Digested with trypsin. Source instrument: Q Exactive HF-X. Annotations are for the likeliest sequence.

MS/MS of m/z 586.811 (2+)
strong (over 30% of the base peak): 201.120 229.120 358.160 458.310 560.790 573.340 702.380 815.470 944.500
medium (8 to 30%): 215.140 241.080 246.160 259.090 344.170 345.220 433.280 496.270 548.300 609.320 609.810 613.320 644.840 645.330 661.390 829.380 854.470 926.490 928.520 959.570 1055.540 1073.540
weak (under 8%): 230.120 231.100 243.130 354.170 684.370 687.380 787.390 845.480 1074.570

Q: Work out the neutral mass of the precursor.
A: Computed: 1171.607 Da. Method: (m/z − 1.00728) × 2.

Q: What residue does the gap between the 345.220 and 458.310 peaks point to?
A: The peaks are 113.090 apart, matching leucine or isoleucine (L/I) with residue mass 113.084.

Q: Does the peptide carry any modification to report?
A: No, there is none to report.

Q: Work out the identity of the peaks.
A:
y2 +AR: 246.160
y3 +V: 345.220
y4 +L: 458.310
y5 +D: 573.340
y6 +E: 702.380
y7 +I: 815.470
y8 +E: 944.500
y9 +E: 1073.540
b2 +VE: 229.120
b3 +E: 358.160
y6-H2O: 684.370
y8-H2O: 926.490
y9-H2O: 1055.540
a2: 201.120

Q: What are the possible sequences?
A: VEEIEDLVAR, probability 0.99

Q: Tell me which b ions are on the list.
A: b2 and b3.